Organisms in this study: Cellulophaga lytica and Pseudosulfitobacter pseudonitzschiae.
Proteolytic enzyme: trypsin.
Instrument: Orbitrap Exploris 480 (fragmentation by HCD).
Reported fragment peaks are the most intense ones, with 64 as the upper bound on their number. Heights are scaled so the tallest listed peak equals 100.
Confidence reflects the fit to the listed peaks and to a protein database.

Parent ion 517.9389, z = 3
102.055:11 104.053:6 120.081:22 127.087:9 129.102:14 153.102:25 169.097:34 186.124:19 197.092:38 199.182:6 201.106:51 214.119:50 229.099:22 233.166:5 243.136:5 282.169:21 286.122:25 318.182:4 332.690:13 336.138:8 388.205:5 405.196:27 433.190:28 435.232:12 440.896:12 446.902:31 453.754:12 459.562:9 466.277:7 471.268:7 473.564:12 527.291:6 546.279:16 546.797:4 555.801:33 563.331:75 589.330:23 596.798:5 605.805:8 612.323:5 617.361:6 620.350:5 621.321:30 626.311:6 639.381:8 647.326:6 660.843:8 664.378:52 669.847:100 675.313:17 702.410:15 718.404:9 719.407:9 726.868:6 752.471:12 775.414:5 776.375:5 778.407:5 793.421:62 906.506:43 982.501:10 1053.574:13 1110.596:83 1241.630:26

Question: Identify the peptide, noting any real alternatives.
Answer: VNPMGFLETPYRK, very strong, 99%

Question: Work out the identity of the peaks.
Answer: {"immonium E": 102.06, "immonium M": 104.05, "immonium F": 120.08, "y1-H2O": 129.10, "a2": 186.12, "b2-NH3": 197.09, "int PM-CO": 201.11, "b2": 214.12, "int PM": 229.10, "int LE": 243.14, "y4^2+": 282.17, "int PMG": 286.12, "int GFL": 318.18, "y5^2+": 332.69, "int MGF": 336.14, "y6-H2O^2+": 388.21, "int PMGF": 433.19, "y11^3+": 446.90, "y7^2+": 453.75, "y3": 466.28, "y8^2+": 527.29, "int PMGFL": 546.28, "y9-H2O^2+": 546.80, "y9^2+": 555.80, "y4": 563.33, "y10^2+": 621.32, "y11-H2O^2+": 660.84, "y5": 664.38, "y11^2+": 669.85, "int PMGFLE": 675.31, "y12^2+": 726.87, "y6-H2O": 775.41, "y6": 793.42, "y7": 906.51, "y8": 1053.57, "y9": 1110.60, "y10": 1241.63}